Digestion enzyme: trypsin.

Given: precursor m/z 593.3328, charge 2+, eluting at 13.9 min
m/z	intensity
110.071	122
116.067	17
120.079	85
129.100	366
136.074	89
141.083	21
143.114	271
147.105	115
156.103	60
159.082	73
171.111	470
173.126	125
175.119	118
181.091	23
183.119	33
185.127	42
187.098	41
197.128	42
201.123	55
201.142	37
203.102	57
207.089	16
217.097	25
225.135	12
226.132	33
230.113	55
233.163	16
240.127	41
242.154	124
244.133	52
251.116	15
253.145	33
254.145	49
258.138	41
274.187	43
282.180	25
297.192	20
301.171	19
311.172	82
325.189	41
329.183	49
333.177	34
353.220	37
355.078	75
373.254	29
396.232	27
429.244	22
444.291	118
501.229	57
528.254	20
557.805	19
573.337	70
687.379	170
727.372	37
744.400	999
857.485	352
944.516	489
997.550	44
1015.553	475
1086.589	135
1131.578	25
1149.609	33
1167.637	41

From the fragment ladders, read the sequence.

Since the precursor at m/z 593.3328 has charge 2+, its neutral mass is 1184.651 Da.

y series | from C-terminus | start H2O + H+ (19.018):
y1 175.119: +156.101 = R
y2 274.187: +99.068 = V
y3 373.254: +99.067 = V
y4 444.291: +71.037 = A
y5 573.337: +129.046 = E
y6 687.379: +114.042 = N
y7 744.400: +57.021 = G
y8 857.485: +113.085 = L/I
y9 944.516: +87.031 = S
y10 1015.553: +71.037 = A
y11 1086.589: +71.036 = A
Taking the last y ion from MH+ leaves 99.07 = V

b fragments, read from the N-terminus, starting with one proton (1.007):
b2 171.111: +170.104 = a gap, perhaps A + V, or G + L/I
b4 329.183: +158.072 = a gap, perhaps A + S, or G + T

Match = VAASLGNEAVVR, mass (calc.) = 1184.651 Da. The mass differences alone cannot distinguish L from I.

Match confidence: 99%
Assignments:
* 175.12 = y1
* 274.19 = y2
* 373.25 = y3
* 444.29 = y4
* 573.34 = y5
* 687.38 = y6
* 744.40 = y7
* 857.49 = y8
* 429.24 = y8^2+
* 944.52 = y9
* 1015.55 = y10
* 1086.59 = y11
* 171.11 = b2
* 329.18 = b4
* 727.37 = y7-NH3
* 997.55 = y10-H2O
* 311.17 = b4-H2O
* 201.12 = internal-SL
* 230.11 = internal-AAS